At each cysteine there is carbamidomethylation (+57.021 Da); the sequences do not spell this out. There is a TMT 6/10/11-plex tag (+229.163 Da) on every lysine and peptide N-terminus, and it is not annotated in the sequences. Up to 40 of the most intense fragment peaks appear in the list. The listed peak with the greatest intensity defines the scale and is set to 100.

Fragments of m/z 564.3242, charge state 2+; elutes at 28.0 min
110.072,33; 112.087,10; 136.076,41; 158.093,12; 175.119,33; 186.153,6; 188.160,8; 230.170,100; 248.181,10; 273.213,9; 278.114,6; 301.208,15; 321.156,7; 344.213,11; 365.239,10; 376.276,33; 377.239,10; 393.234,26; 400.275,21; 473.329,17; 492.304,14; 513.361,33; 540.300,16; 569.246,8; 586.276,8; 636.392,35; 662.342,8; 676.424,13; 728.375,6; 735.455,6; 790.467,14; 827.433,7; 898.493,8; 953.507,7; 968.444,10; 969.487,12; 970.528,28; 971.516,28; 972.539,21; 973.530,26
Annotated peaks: y1 = 175.119, y5 = 728.375, b1 = 301.208, b2 = 400.275, b3 = 513.361, b4 = 676.424, b5 = 790.467, y1-NH3 = 158.093, y2-NH3 = 321.156, a1 = 273.213, immonium R-NH3 = 112.087, immonium Y = 136.076, whole tag = 230.170
Match: AVLYNYR 0.99
Modified residues: only the fixed ones
Theoretical neutral mass: 1126.6338 Da
Error: +0.1 ppm
Intensity explained: 43%
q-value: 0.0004
Protein: Complement C3 (C3, P01024)
Organism: Homo sapiens
Observed mass: 1126.634 Da
Order taken from the database: none

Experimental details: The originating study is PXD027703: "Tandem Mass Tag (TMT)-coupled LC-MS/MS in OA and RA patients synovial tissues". The sample was prepared from Homo sapiens. Conditions of this sample: run type: fraction series; material: synovial tissue; mixed groups: rheumatoid arthritis pools and osteoarthritis pools; extract: high pH reversed-phase peptide fraction. The protease used was trypsin. The instrument was Q Exactive, and the fragmentation method was HCD.